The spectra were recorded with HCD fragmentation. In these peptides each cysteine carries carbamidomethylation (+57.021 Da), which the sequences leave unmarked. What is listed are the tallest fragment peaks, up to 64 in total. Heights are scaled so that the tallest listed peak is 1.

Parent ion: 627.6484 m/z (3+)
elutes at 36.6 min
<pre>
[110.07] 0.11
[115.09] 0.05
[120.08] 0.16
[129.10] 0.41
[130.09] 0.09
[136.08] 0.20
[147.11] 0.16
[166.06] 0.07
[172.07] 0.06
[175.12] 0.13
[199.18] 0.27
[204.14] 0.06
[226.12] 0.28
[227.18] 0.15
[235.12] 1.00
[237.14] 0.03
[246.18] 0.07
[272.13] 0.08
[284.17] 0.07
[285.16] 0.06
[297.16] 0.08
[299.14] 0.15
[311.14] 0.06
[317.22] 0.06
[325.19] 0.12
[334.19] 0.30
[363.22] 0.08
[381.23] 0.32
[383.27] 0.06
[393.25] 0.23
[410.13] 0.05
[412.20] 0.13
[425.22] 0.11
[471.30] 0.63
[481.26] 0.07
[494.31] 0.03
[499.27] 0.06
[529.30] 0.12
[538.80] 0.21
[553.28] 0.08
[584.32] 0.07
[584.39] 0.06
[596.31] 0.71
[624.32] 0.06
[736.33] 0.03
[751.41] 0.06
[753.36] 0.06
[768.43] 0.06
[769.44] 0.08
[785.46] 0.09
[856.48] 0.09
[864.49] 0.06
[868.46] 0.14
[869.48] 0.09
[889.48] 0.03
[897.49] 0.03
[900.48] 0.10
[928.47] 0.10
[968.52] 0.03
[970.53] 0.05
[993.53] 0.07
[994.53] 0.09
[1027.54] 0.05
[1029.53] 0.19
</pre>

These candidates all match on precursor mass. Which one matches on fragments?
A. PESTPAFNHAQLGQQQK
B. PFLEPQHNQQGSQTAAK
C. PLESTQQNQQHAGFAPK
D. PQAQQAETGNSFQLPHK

Best fit: D
Totals of matched b and y ions: 2 for A, 3 for B, 1 for C and 14 for D.

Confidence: 99%
Peak identities: 110.07 -> imm H | 120.08 -> imm F | 129.10 -> y1-18 | 130.09 -> y1-17 | 147.11 -> y1 | 226.12 -> b2 | 284.17 -> y2 | 297.16 -> b3 | 363.22 -> y3-18 | 381.23 -> y3 | 425.22 -> b4 | 494.31 -> y4 | 553.28 -> b5 | 624.32 -> b6 | 736.33 -> b7-17 | 753.36 -> b7 | 769.44 -> y6 | 856.48 -> y7 | 970.53 -> y8 | 1027.54 -> y9